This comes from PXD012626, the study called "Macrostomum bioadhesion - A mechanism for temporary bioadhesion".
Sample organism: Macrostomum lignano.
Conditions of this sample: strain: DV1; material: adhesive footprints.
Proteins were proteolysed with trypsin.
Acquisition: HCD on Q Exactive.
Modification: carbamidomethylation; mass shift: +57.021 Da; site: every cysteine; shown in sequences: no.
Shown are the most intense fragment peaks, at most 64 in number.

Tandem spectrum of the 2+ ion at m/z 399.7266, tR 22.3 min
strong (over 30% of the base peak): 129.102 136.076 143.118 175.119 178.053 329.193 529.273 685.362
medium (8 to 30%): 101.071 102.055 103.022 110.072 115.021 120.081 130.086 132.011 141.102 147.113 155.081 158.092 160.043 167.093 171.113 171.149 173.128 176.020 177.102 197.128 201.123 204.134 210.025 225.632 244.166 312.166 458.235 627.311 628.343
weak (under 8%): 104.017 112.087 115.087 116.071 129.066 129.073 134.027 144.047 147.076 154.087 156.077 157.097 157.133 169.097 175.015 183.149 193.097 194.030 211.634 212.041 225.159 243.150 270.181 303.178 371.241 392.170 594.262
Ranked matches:
1. LGVAEPGR - 99%
Theoretical neutral mass: 797.4396 Da; Precursor error: -1.1 ppm; Share of listed intensity explained: 37%; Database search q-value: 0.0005
Assignments:
ion	m/z
imm. E	102.055
imm. R-NH3	112.087
a2	143.118
y1-NH3	158.092
b2	171.113
y1	175.119
b3	270.181
y3-NH3	312.166
y3	329.193
y4	458.235
y5	529.273
y6	628.343
y7	685.362